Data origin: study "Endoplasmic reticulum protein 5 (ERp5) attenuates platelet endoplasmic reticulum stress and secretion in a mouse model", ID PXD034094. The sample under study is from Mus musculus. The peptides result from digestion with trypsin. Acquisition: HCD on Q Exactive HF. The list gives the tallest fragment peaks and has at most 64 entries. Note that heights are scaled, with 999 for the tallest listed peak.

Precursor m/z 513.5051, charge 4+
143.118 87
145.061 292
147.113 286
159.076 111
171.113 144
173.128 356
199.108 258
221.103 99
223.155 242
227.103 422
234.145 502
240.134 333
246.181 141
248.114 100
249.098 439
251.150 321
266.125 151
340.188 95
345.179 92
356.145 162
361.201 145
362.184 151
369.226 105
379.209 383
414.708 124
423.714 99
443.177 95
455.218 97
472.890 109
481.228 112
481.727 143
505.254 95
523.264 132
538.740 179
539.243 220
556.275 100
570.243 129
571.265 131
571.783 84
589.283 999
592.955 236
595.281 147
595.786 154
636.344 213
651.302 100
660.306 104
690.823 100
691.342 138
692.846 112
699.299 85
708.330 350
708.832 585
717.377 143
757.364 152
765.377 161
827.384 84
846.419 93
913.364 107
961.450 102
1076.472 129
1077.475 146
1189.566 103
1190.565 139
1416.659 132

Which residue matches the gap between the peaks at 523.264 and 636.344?
The match is leucine or isoleucine (L/I): gap 113.080, residue mass 113.084.

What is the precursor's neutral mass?
The calculation (m/z − 1.00728) × 4 returns 2049.991 Da.

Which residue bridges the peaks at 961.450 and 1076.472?
Measured gap 115.022 versus residue mass 115.027: a match to aspartate (D).

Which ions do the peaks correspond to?
  145.061 b2
  147.113 y1
  234.145 y2
  240.134 b3-H2O
  340.188 LPE internal
  345.179 y3-H2O
  356.145 PEE internal
  379.209 IQH internal
  414.708 y7-H2O(2+)
  423.714 y7(2+)
  443.177 PEES internal
  481.228 y8(2+)
  505.254 b5-H2O
  523.264 b5
  538.740 y9(2+)
  539.243 y9(2+) M+1
  570.243 PELDD internal
  571.265 y5-H2O
  589.283 y5
  595.281 y10(2+)
  595.786 y10(2+) M+1
  636.344 b6
  708.330 y12(2+)
  708.832 y12(2+) M+1
  717.377 y6
  846.419 y7
  961.450 y8
  1076.472 y9
  1077.475 y9 M+1
  1189.566 y10
  1190.565 y10 M+1

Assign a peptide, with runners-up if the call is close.
GSIQHLPELDDEKPEESK
Reliability: 99%